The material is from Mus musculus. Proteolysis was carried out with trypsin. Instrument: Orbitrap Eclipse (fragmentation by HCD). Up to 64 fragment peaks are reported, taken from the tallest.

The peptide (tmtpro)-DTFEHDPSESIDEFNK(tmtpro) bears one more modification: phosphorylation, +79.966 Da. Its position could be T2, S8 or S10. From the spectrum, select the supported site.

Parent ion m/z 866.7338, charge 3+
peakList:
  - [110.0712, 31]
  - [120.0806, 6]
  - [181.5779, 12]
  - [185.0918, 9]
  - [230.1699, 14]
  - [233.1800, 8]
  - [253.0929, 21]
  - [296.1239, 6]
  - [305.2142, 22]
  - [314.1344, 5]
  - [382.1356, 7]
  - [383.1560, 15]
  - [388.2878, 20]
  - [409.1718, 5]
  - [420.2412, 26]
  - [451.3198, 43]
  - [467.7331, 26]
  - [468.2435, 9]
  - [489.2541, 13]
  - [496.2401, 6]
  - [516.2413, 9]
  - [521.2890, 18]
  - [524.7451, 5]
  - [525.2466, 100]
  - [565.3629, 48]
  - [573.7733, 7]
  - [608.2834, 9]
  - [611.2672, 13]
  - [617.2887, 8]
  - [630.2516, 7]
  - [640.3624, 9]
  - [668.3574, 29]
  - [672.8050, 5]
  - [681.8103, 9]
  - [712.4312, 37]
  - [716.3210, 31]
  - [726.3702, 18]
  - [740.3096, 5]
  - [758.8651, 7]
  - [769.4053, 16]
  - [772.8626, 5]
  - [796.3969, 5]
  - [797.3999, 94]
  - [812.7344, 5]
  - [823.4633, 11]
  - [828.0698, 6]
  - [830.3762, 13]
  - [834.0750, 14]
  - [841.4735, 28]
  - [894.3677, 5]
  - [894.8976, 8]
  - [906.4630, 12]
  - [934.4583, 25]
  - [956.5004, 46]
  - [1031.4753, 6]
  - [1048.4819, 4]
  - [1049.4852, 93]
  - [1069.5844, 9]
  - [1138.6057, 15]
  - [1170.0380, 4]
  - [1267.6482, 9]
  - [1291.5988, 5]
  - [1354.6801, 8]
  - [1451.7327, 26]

Evidence: b8²⁺ at 617.2887 and b9²⁺ at 681.8103. Fits S10. Does not fit S8. The assignment to S10 agrees with b6²⁺ at 525.2466, b4 at 797.3999 and b6 at 1049.4852, while the assignment to T2 does not. Position of the modification: S10. Written out: (tmtpro)-DTFEHDPSES(ph)IDEFNK(tmtpro).

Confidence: 90%
Alternatives: (tmtpro)-DTFEHDPS(ph)ESIDEFNK(tmtpro) (confidence 10%)
Matched peaks (best match): 110.0712 is H immonium; 120.0806 is F immonium; 185.0918 is int PS; 253.0929 is int HD; 296.1239 is int PSE-H2O; 305.2142 is tag ion; 314.1344 is int PSE; 382.1356 is int EHD; 420.2412 is b1; 451.3198 is y1; 467.7331 is b5²⁺; 516.2413 is b6-H2O²⁺; 521.2890 is b2; 525.2466 is b6²⁺; 565.3629 is y2; 573.7733 is b7²⁺; 608.2834 is b8-H2O²⁺; 617.2887 is b8²⁺; 640.3624 is a3; 668.3574 is b3; 672.8050 is b9-H2O²⁺; 681.8103 is b9²⁺; 712.4312 is y3; 716.3210 is b10-H3PO4²⁺; 726.3702 is y10-H3PO4²⁺; 769.4053 is a4; 772.8626 is b11-H3PO4²⁺; 797.3999 is b4; 823.4633 is y4-H2O; 830.3762 is b12-H3PO4²⁺; 834.0750 is prec-H3PO4³⁺; 841.4735 is y4; 894.8976 is b13-H3PO4²⁺; 906.4630 is a5; 934.4583 is b5; 956.5004 is y5; 1031.4753 is b6-H2O; 1049.4852 is b6; 1069.5844 is y6; 1138.6057 is y7-H3PO4; 1267.6482 is y8-H3PO4; 1354.6801 is y9-H3PO4; 1451.7327 is y10-H3PO4